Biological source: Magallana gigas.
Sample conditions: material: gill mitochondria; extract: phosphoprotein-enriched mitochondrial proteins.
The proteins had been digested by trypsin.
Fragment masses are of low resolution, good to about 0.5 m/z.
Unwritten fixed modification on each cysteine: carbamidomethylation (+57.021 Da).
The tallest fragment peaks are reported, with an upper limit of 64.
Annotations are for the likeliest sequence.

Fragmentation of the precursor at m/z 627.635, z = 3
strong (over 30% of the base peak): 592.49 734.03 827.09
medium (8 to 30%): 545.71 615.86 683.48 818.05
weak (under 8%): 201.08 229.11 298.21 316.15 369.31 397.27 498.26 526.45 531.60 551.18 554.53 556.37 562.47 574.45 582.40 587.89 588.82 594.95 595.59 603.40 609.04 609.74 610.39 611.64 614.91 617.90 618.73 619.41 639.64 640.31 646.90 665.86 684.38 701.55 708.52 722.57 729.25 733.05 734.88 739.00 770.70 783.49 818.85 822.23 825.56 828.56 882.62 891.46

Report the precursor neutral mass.
1879.883 Da, where the mass equals 3 times (m/z − 1.00728).

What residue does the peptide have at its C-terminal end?
Arginine, symbol R.

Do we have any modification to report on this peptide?
The answer is no.

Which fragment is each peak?
582.40 y12^2, 683.48 y14^2, 734.03 y15^2, 783.49 y16^2, 827.09 y17^2, 891.46 y18^2, 603.40 b6, 545.71 y17-18^3, 397.27 b4-18, 818.05 y17-18^2 or b17^2

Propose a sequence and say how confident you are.
1. VESVTSDTGATSGEEGKAR | near certain